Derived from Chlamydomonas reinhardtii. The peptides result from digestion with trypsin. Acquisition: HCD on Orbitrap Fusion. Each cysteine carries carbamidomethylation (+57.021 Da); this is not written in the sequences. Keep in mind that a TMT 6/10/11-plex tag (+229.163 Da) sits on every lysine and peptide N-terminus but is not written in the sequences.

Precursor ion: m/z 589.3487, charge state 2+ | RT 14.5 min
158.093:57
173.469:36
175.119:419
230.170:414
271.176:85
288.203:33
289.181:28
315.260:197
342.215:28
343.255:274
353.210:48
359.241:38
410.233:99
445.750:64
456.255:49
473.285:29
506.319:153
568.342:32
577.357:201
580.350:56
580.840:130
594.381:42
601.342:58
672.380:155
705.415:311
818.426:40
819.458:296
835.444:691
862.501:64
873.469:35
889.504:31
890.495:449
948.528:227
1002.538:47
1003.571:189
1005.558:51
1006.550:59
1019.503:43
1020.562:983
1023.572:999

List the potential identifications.
  IYAQNAIR [almost certain, 99%]

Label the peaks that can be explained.
158.09 y1-17; 175.12 y1; 230.17 tag ion; 271.18 y2-17; 288.20 y2; 315.26 a1; 342.22 y3-17; 343.26 b1; 359.24 y3; 456.26 y4-17; 473.29 y4; 506.32 b2; 577.36 b3; 580.35 precursor-18^2; 580.84 precursor-17^2; 601.34 y5; 672.38 y6; 705.42 b4; 819.46 b5; 835.44 y7; 862.50 a6; 873.47 b6-17; 890.50 b6; 1003.57 b7

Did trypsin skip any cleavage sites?
None.